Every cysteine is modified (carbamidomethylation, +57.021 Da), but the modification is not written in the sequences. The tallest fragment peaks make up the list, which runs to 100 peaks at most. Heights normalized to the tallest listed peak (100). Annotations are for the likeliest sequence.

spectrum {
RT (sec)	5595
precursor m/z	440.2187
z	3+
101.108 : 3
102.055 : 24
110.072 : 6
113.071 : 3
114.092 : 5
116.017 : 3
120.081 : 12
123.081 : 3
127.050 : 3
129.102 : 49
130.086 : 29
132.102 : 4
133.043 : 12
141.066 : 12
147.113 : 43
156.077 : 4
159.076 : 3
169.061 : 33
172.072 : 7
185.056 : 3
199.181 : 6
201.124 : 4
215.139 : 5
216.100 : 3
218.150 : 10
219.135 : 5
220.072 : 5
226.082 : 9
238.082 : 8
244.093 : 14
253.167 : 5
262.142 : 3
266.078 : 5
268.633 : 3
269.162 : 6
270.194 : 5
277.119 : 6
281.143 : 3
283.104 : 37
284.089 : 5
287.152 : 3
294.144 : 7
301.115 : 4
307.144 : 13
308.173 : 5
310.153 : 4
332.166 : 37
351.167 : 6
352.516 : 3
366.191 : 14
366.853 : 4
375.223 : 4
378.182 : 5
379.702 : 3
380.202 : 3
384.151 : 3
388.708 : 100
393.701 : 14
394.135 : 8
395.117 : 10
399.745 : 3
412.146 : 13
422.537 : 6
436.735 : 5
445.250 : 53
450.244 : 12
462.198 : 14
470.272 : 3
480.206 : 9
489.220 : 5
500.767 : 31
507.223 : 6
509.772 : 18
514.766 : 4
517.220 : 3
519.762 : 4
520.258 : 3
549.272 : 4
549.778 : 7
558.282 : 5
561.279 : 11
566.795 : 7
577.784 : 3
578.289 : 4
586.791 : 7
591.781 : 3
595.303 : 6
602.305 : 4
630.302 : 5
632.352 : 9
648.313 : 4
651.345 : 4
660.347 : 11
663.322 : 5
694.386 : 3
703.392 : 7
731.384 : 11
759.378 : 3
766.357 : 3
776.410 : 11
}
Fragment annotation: 101.11 is immonium K; 102.06 is a1; 129.10 is y1-H2O; 130.09 is y1-NH3; 133.04 is immonium C(cam); 147.11 is y1; 159.08 is a2; 169.06 is b2-H2O; 172.07 is internal-GN; 216.10 is internal-NE-CO; 226.08 is internal-NE-H2O; 244.09 is internal-NE; 270.19 is internal-IR; 283.10 is b3-H2O; 284.09 is b3-NH3; 301.12 is b3; 307.14 is y2; 332.17 is y5^2+; 378.18 is y3; 379.70 is y6-H2O^2+; 388.71 is y6^2+; 412.15 is b4-H2O; 436.74 is y7-NH3^2+; 445.25 is y7^2+; 470.27 is internal-IREA; 500.77 is y8-H2O^2+; 507.22 is y4; 509.77 is y8^2+; 517.22 is internal-REAC; 558.28 is y9-NH3^2+; 566.80 is y9^2+; 586.79 is y10-NH3^2+; 595.30 is y10^2+; 663.32 is y5; 759.38 is y6-NH3; 776.41 is y6
Match: EGNEIIREACK
P(correct): 0.99
Alternative assignments: nothing close
Elemental formula: C53H91N17O20S
Theoretical neutral mass: 1317.6347 Da
Precursor mass error: -0.3 ppm
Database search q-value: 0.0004
Neutral mass: 1317.634 Da

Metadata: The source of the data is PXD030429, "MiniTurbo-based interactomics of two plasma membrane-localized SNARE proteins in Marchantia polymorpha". The origin of the sample is Marchantia polymorpha. The peptides come from proteins digested with trypsin. Which instrument and fragmentation? Q Exactive and HCD.